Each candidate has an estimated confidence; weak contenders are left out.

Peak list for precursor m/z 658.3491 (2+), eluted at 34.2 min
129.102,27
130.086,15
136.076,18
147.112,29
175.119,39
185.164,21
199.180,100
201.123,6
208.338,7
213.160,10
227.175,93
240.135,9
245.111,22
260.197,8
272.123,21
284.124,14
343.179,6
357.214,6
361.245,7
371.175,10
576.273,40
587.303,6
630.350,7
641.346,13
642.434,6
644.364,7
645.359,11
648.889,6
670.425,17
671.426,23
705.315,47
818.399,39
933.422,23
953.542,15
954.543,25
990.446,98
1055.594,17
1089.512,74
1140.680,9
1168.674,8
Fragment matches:
y_1 +R 175.119
y_5 576.273
y_6 +E 705.315
y_7 +I 818.399
y_8 +D 933.422
y_9 +G 990.446
y_10 +V 1089.512
b_2 +LL 227.175
a_2 199.180
int. LV-CO 185.164
int. LV 213.160
int. VGD 272.123
First choice: LLVGDIEGNTER (high)
Modified residues: none | Monoisotopic mass: 1314.6779 Da | Precursor error: +4.3 ppm | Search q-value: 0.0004 | Precursor neutral mass: 1314.684 Da | Order taken from the database: G8-E11

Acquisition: Protease used: trypsin. Spectra from Q Exactive, fragmentation method HCD.